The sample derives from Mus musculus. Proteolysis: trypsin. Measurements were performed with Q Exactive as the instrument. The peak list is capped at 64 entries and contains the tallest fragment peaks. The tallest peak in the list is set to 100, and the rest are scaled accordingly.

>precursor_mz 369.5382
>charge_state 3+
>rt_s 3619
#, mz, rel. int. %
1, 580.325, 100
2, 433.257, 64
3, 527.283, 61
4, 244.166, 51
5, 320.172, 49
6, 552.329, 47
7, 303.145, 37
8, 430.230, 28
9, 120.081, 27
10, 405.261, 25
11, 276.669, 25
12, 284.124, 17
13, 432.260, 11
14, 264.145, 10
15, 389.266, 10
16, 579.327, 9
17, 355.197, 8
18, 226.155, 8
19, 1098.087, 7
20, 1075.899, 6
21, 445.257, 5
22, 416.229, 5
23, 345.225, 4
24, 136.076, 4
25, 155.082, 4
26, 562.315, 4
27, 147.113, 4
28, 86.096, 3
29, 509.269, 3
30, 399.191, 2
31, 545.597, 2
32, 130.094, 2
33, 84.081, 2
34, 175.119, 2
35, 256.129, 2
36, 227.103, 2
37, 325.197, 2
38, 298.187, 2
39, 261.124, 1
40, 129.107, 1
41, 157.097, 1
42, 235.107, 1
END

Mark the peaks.
b4 = 580.325, b3 = 433.257, y5 = 527.283, y2 = 244.166, b2 = 320.172, a4 = 552.329, b2-NH3 = 303.145, y4 = 430.230, immonium F = 120.081, a3 = 405.261, internal PGE = 284.124, y5++ = 264.145, y3-H2O = 355.197, y2-H2O = 226.155, b3-NH3 = 416.229, immonium Y = 136.076, internal PG = 155.082, b4-H2O = 562.315, y1 = 147.113, immonium L/I = 86.096, y5-H2O = 509.269, immonium K-NH3 = 84.081, internal EP = 227.103

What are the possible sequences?
YRLFPGEPK (near certain, 99%)